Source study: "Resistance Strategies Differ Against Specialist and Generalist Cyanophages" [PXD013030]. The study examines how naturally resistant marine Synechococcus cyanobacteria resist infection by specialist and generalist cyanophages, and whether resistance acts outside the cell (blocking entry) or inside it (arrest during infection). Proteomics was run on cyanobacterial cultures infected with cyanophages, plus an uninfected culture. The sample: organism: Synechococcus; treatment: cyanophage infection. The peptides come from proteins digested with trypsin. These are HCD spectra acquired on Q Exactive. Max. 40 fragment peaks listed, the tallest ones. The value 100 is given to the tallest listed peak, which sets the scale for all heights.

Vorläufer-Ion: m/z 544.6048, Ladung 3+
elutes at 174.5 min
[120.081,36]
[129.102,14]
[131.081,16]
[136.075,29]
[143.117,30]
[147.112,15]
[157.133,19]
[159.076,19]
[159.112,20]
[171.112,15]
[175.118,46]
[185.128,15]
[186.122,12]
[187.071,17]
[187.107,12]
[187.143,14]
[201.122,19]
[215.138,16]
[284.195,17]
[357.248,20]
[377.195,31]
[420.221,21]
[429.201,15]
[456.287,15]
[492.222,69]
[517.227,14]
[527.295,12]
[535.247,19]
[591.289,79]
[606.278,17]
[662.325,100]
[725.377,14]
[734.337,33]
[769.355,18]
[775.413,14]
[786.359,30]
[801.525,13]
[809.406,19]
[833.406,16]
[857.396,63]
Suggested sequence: GLK[Carbamidomethyl]DEADALAVDAMR 40%; or GLKDE[Carbamidomethyl]ADALAVDAMR 10%; or GLKDEAD[Carbamidomethyl]ALAVDAMR 10%; or GLKD[Carbamidomethyl]EADALAVDAMR 10%
Too few site-determining ions to place the modification firmly.
Matched peaks under the best match: a2 at 143.117 | int(AL-CO) at 157.133 | int(AD-CO) at 159.076 | b2 at 171.112 | y1 at 175.118 | int(AL) at 185.128 | int(AD) at 187.071 | int(LAV) at 284.195 | y3 at 377.195 | b8++ at 429.201 | y4 at 492.222 | y5 at 591.289 | y6 at 662.325 | y7 at 775.413 | b7 at 786.359 | b8 at 857.396